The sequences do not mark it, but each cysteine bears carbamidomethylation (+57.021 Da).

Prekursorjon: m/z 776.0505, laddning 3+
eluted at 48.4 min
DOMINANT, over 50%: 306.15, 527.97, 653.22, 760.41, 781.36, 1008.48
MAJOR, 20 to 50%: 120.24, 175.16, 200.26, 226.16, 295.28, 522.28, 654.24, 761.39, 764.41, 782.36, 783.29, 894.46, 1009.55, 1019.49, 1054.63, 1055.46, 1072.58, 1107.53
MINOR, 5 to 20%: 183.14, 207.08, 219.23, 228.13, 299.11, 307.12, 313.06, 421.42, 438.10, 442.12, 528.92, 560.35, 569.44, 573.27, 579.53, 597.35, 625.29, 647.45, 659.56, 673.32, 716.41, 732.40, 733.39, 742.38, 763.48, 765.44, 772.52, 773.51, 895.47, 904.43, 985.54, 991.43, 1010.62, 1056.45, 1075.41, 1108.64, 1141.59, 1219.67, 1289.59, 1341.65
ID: LPVTWYPQSFVNIQMTDMR
Estimated probability: 0.99
Modified residues: none; Formula: C106H160N26O29S2; Error: +0.5 ppm; Intensity explained: 62%; Cleavages seen: 12 of 18; Precursor neutral mass: 2325.130 Da; Residues whose order the peaks leave open: L1-W5, P7-Q8, T16-D17
Explained peaks: 306.15 y2, 781.36 y6, 1008.48 y8, 653.22 y5, 760.41 b6, 527.97 b9-18(2+), 1009.55 y8 isotope, 894.46 y7, 120.24 imm F, 761.39 b6 isotope, 1107.53 y9, 782.36 y6 isotope, 522.28 y4, 764.41 b13-18(2+) or y6-17, 654.24 y5 isotope, 1072.58 b9, 175.16 y1, 1108.64 y9 isotope, 183.14 a2, 1341.65 y11, 732.40 a6, 1219.67 b10, 991.43 y8-17, 985.54 b8, 895.47 y7 isotope, 742.38 b6-18, 597.35 b5, 773.51 b13(2+)

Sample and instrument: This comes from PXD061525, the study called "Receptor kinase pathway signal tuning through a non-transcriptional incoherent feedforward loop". Sample species: Arabidopsis thaliana. Anti-GFP immunoprecipitation of MAKR5-GFP, SDS-PAGE, in-gel trypsin digestion (5 lane slices for shotgun, or MAKR5 band for phospho analysis); nano-LC C18 on an Orbitrap Fusion, DDA top speed, HCD, ion-trap MS2. Recorded for this sample: treatment: CLE45 peptide; material: seedlings; dose: 20 nM; time: 2 h treatment; extract: anti-GFP immunoprecipitate, MAKR5 gel band 60-100 kDa. Peptides were produced with trypsin as the protease. Acquisition instrument: Orbitrap Fusion. Low-resolution MS/MS; allow 0.5 m/z on fragment masses.